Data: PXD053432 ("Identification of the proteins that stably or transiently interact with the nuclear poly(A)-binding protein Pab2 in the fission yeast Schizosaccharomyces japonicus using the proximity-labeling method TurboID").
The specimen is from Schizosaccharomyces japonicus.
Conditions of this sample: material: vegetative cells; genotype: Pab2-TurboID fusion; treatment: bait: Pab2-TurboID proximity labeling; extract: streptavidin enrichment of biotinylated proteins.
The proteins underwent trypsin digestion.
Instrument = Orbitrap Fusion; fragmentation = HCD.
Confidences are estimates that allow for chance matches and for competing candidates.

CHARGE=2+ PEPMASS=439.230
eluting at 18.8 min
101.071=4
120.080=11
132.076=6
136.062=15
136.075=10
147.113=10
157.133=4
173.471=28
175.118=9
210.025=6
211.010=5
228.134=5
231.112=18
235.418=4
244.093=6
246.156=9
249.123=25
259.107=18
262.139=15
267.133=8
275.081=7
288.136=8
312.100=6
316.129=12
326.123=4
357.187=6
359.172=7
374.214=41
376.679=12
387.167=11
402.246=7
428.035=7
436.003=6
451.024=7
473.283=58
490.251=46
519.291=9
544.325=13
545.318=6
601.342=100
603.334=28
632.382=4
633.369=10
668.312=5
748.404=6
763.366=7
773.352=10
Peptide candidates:
#1 EFGAVQAR - 99%
Theoretical neutral mass: 876.4454 Da
Intensity explained: 50%
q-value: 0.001
Species: Schizosaccharomyces japonicus
Assigned peaks:
101.071=4 imm. Q
120.080=11 imm. F
132.076=6 unknown
136.062=15 unknown
136.075=10 unknown
147.113=10 unknown
157.133=4 unknown
173.471=28 unknown
175.118=9 y1
210.025=6 unknown
211.010=5 unknown
228.134=5 internal VQ
231.112=18 unknown
235.418=4 unknown
244.093=6 unknown
246.156=9 y2
249.123=25 a2
259.107=18 b2-18
262.139=15 unknown
267.133=8 unknown
275.081=7 unknown
288.136=8 unknown
312.100=6 unknown
316.129=12 b3-18
326.123=4 unknown
357.187=6 y3-17
359.172=7 unknown
374.214=41 y3
376.679=12 unknown
387.167=11 b4-18
402.246=7 unknown
428.035=7 unknown
436.003=6 unknown
451.024=7 unknown
473.283=58 y4
490.251=46 unknown
519.291=9 unknown
544.325=13 y5
545.318=6 unknown
601.342=100 y6
603.334=28 unknown
632.382=4 unknown
633.369=10 unknown
668.312=5 unknown
748.404=6 y7
763.366=7 unknown
773.352=10 unknown